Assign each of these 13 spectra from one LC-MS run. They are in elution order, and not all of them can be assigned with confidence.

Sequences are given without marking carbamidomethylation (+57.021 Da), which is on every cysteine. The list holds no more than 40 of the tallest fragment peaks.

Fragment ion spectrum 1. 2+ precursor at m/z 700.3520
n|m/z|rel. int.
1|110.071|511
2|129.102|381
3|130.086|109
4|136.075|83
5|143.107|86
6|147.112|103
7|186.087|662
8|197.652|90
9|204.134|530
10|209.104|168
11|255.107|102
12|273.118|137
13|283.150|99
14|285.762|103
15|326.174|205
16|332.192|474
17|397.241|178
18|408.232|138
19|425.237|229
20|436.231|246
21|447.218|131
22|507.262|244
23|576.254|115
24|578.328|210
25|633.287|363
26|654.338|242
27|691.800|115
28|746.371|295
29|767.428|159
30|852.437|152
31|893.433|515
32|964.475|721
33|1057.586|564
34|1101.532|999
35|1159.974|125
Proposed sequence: none found
Measured neutral mass: 1398.689 Da

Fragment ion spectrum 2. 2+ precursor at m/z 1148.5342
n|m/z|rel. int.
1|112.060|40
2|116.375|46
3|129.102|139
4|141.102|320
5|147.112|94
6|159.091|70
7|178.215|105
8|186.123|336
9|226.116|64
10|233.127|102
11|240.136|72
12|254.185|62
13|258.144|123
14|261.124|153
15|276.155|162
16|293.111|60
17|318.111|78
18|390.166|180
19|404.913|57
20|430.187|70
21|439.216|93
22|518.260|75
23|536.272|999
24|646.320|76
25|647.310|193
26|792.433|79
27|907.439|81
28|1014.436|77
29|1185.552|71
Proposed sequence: unknown
Measured neutral mass: 2295.054 Da

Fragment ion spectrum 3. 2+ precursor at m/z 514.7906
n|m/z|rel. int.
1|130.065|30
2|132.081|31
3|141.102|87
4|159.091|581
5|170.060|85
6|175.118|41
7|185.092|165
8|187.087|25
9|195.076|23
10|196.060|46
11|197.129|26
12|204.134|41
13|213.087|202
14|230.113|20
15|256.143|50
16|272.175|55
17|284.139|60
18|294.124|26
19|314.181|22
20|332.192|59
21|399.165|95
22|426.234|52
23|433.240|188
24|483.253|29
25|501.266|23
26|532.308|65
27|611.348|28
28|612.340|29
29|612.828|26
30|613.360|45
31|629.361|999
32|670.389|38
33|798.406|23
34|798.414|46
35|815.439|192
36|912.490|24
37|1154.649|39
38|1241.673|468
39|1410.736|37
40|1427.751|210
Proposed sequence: unassigned
Measured neutral mass: 1027.567 Da

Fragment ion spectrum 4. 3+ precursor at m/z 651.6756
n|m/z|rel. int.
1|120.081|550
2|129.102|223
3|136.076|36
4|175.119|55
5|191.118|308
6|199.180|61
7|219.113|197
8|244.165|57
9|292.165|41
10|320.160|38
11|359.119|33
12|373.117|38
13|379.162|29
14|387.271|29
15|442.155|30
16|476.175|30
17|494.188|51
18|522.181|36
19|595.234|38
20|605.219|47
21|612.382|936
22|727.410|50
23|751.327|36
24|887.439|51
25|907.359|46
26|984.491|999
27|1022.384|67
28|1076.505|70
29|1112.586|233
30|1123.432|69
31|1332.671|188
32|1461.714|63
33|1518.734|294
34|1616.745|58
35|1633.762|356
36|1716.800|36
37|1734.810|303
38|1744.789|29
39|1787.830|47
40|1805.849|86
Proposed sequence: no reliable match
Measured neutral mass: 1952.005 Da

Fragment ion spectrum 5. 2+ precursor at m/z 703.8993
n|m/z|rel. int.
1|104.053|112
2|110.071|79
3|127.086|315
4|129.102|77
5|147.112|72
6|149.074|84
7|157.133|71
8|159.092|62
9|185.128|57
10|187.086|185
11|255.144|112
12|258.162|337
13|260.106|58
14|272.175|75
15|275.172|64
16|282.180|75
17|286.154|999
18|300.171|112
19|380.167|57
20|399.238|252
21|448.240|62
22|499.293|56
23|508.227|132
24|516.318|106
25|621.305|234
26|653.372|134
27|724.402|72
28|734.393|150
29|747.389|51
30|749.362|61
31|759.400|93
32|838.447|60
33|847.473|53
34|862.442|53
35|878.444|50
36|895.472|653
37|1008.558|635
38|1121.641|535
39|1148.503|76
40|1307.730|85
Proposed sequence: unidentified
Measured neutral mass: 1405.784 Da

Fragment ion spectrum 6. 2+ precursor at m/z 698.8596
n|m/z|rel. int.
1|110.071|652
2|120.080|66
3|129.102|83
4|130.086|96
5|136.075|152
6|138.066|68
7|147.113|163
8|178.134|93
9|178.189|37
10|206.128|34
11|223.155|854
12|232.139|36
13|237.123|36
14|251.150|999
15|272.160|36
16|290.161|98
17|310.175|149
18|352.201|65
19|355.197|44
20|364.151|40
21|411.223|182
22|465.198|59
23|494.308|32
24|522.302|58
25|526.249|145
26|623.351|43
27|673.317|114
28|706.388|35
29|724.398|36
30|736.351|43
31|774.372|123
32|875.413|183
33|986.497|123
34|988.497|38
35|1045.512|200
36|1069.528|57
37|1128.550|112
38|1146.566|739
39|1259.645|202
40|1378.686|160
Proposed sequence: no confident match
Measured neutral mass: 1395.705 Da

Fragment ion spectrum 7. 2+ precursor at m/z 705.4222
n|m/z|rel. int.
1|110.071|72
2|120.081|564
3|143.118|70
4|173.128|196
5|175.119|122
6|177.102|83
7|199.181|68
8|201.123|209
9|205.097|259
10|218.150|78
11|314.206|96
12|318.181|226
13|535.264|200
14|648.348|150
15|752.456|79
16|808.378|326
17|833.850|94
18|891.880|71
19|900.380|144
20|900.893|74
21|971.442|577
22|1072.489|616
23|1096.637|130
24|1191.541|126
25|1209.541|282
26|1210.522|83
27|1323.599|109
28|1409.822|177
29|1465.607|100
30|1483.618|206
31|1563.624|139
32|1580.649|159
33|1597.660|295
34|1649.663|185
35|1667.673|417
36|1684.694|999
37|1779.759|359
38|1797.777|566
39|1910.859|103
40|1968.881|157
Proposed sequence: no peptide assigned
Measured neutral mass: 1408.830 Da

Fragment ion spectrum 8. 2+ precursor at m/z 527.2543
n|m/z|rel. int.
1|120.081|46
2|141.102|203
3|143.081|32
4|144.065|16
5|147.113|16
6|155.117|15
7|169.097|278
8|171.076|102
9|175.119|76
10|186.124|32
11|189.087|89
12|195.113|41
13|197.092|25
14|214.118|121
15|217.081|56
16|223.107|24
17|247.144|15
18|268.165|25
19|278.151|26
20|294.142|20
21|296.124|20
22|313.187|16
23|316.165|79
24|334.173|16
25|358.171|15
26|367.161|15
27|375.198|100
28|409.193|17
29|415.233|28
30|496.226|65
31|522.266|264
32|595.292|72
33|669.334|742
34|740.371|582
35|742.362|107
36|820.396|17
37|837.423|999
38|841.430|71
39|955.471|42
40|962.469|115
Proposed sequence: no reliable match
Measured neutral mass: 1052.494 Da

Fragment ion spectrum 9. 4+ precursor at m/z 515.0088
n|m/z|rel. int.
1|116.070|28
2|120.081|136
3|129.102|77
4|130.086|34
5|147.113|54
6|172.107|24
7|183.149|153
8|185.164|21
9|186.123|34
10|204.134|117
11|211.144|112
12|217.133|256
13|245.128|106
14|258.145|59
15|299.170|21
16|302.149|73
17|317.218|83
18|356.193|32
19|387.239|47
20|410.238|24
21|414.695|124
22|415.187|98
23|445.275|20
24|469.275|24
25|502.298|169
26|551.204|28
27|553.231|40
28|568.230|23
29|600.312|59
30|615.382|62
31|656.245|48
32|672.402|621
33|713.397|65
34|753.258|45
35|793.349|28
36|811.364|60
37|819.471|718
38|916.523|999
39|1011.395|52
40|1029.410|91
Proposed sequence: no reliable match
Measured neutral mass: 2056.006 Da

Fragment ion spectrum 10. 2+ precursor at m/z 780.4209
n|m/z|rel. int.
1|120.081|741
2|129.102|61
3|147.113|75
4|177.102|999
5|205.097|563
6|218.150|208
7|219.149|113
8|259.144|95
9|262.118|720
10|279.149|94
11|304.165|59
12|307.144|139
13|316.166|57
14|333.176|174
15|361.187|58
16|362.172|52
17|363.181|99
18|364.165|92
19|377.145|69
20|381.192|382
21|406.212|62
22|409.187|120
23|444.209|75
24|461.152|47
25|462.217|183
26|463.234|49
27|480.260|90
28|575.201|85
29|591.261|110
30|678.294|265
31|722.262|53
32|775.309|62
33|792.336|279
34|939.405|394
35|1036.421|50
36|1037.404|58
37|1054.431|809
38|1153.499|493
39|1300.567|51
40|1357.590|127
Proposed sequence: unknown
Measured neutral mass: 1558.827 Da

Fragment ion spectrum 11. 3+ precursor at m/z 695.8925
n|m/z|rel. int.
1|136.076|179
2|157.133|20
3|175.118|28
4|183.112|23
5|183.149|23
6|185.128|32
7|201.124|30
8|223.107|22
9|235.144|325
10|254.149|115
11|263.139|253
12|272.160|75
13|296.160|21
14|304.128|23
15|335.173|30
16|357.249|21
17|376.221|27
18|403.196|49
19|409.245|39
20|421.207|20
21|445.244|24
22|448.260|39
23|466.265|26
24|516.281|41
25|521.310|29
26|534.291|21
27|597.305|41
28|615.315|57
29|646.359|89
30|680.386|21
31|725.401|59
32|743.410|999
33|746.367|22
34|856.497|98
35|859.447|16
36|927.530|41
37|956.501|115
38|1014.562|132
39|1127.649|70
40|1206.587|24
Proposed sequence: unassigned
Measured neutral mass: 2084.656 Da
Seems to contain ions of: YVISAIPPTLGMK/2 at m/z 695.39, with 263.139 = b2; 335.173 = y3; 376.221 = b3; 448.260 = y4; 534.291 = b5; 646.359 = y6; 743.410 = y7; 856.497 = y8; 927.530 = y9; 1014.562 = y10; 1127.649 = y11

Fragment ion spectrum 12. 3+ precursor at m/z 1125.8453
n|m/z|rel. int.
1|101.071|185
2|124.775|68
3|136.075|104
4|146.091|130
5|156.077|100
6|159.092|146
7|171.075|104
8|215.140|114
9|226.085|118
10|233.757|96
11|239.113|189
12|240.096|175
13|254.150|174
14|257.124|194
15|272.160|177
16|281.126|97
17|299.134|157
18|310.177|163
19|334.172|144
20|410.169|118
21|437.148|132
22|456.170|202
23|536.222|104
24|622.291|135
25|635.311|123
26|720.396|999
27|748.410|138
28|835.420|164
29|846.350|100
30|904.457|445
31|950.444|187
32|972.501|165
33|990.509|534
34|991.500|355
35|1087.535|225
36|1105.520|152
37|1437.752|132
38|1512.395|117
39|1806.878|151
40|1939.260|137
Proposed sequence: not identified
Measured neutral mass: 3374.514 Da

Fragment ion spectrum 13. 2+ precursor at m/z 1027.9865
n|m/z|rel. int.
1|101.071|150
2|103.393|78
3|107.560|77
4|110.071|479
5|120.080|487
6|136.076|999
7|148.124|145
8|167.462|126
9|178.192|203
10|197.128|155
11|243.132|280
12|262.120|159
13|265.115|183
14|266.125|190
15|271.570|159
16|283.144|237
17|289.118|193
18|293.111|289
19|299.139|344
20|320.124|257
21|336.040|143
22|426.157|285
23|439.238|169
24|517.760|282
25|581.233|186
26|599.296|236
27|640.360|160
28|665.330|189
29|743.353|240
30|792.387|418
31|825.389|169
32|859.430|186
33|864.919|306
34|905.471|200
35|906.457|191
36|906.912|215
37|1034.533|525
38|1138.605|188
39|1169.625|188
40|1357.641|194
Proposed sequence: no confident match
Measured neutral mass: 2053.958 Da

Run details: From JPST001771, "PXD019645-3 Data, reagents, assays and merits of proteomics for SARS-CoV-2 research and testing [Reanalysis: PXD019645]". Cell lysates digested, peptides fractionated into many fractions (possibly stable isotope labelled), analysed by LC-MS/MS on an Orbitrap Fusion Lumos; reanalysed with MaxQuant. Recorded for this sample: material: cells. Proteins were proteolysed with trypsin. Spectra were acquired on Orbitrap Fusion Lumos.